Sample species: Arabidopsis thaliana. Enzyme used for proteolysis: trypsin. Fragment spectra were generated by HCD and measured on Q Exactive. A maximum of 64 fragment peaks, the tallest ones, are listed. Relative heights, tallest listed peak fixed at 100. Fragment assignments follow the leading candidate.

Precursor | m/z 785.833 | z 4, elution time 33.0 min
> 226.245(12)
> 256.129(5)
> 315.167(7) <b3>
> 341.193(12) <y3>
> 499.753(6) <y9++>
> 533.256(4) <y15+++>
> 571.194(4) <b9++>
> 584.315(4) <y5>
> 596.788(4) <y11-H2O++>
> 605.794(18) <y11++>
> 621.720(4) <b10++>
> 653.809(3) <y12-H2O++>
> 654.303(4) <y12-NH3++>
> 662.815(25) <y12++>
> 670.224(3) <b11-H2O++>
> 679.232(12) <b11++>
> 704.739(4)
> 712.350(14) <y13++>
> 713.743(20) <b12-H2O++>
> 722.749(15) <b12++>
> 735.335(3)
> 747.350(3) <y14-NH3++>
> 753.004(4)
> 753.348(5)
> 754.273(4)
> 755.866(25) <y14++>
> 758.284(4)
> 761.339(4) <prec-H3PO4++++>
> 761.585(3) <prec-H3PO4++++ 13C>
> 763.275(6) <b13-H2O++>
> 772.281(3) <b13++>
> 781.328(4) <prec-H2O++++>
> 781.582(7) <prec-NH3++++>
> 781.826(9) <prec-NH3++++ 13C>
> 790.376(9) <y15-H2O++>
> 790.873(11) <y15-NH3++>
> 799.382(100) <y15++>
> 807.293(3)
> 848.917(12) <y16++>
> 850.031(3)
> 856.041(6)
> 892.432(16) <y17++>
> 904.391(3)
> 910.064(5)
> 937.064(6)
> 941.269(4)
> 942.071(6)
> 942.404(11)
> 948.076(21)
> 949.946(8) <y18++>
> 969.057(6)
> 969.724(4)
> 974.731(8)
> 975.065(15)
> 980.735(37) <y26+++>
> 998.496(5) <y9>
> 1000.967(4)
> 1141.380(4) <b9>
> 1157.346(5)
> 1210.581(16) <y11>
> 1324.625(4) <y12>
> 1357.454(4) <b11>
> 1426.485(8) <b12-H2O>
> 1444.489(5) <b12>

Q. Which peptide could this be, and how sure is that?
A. {"TVNY[Phospho]DSHDETDSVSSVNPDNGKDKDHGK": "fairly high, 85%", "TVNYDS[Phospho]HDETDSVSSVNPDNGKDKDHGK": "very low, 10%"}

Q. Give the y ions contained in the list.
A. y3, y5, y9, y11, y12, y13, y14, y15, y16, y17, y18 and y26.

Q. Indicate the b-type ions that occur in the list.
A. b3, b9, b10, b11, b12 and b13.

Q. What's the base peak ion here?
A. m/z 799.382 is identified as y15++, representing the last 15 residues (SSVNPDNGKDKDHGK), charge 2+.

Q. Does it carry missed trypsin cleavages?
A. 2 skipped, after K22 and K24.